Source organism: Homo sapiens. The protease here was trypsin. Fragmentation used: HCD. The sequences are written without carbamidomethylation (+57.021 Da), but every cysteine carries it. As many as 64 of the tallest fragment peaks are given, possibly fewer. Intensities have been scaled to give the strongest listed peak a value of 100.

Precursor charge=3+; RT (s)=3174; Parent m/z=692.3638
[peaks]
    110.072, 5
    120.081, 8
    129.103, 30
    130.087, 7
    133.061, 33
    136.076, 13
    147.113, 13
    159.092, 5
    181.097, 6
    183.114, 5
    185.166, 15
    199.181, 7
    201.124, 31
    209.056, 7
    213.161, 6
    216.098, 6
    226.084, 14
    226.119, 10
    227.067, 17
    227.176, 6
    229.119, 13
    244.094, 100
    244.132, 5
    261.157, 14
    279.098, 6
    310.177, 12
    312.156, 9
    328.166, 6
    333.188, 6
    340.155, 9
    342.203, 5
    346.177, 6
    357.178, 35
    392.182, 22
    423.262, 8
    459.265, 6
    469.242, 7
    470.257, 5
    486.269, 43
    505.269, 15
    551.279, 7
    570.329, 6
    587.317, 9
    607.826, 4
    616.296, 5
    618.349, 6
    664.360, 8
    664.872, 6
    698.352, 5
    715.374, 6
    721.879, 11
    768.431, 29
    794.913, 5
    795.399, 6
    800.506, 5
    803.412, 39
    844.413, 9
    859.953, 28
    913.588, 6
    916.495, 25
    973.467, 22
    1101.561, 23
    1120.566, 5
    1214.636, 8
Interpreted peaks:
m/z 147.113: y1
m/z 261.157: y2
m/z 486.269: y4
m/z 587.317: y5
m/z 715.374: y6
m/z 844.413: y7
m/z 973.467: y8
m/z 1101.561: y9
m/z 551.279: y9++
m/z 1214.636: y10
m/z 607.826: y10++
m/z 664.360: y11++
m/z 721.879: y12++
m/z 803.412: y13++
m/z 859.953: y14++
m/z 916.495: y15++
m/z 244.094: b2
m/z 357.178: b3
m/z 470.257: b4
m/z 795.399: b13++
m/z 129.103: y1-H2O
m/z 130.087: y1-NH3
m/z 244.132: y2-NH3
m/z 469.242: y4-NH3
m/z 698.352: y6-NH3
m/z 226.084: b2-H2O
m/z 227.067: b2-NH3
m/z 340.155: b3-NH3
m/z 616.296: b5-NH3
m/z 216.098: a2
m/z 199.181: int LI-CO
m/z 201.124: int N(deam)L-CO
m/z 226.119: int PQ
m/z 227.176: int LI
m/z 229.119: int N(deam)L
m/z 279.098: int YN(deam)
m/z 342.203: int N(deam)LL
m/z 392.182: int IYN(deam)
m/z 505.269: int LIYN(deam)
m/z 136.076: immonium Y
Match: DQLIYN(deam)LLKEEQTPQNK
Assignment confidence: 0.99
Lower-ranked matches: none in contention
Mods: deamidation on N6
Monoisotopic mass: 2074.0583 Da
Mass error: +5.5 ppm